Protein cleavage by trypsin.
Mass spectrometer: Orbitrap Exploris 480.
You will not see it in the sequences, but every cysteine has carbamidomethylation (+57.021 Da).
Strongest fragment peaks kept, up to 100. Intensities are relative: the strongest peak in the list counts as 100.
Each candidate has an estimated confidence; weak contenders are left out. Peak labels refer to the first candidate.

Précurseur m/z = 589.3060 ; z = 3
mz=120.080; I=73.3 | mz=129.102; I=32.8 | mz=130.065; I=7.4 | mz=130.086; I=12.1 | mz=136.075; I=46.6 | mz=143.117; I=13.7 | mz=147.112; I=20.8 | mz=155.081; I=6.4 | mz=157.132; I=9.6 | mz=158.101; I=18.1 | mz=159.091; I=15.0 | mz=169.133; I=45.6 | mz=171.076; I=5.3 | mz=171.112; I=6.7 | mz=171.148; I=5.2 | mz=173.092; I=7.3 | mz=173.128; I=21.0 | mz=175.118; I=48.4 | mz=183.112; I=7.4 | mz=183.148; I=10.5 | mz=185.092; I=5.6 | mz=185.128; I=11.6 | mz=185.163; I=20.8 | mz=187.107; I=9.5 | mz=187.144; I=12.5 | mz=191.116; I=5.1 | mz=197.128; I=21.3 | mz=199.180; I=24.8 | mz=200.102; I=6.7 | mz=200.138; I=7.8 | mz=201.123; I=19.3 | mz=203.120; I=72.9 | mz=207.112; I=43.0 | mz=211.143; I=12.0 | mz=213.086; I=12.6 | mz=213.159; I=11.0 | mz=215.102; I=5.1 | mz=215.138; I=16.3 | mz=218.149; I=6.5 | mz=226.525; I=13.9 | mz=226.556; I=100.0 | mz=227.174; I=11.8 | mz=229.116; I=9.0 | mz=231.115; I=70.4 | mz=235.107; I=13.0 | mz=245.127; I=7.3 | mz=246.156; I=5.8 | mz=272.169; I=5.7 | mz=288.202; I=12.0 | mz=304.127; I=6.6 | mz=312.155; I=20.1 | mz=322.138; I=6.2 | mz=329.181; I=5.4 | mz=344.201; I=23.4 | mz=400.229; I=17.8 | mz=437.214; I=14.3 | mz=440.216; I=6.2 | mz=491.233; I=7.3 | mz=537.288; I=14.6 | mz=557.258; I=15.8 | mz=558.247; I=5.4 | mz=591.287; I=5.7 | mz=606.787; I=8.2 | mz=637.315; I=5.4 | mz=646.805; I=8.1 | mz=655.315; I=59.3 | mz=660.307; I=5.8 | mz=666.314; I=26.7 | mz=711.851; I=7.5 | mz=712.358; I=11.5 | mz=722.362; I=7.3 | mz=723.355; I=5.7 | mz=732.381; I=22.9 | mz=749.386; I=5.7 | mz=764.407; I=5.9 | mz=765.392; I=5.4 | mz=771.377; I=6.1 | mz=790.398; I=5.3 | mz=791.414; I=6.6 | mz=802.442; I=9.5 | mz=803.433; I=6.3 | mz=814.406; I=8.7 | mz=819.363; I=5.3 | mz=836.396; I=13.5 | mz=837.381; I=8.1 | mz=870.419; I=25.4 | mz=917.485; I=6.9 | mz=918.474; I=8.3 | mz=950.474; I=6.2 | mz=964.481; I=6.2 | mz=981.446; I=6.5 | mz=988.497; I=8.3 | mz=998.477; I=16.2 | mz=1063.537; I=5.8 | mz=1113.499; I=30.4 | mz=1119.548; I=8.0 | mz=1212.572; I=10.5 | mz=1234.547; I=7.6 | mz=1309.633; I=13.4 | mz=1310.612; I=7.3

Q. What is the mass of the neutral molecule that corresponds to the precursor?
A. First m/z − 1.00728, then × 3: 1764.896 Da.

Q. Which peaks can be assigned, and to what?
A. {"175.118": "y1", "246.156": "y2", "400.229": "y4", "537.288": "y5", "870.419": "y8", "998.477": "y9", "1113.499": "y10", "557.258": "y10(2+)", "1212.572": "y11", "606.787": "y11(2+)", "1309.633": "y12", "655.315": "y12(2+)", "711.851": "y13(2+)", "231.115": "b2", "344.201": "b3", "712.358": "b13(2+)", "981.446": "y9-NH3", "491.233": "y9-NH3(2+)", "646.805": "y12-NH3(2+)", "203.120": "a2", "312.155": "internal PVD", "440.216": "internal PVDQ", "120.080": "F immonium"}

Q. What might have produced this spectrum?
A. MVILPVDQGFEHGPAR (99%)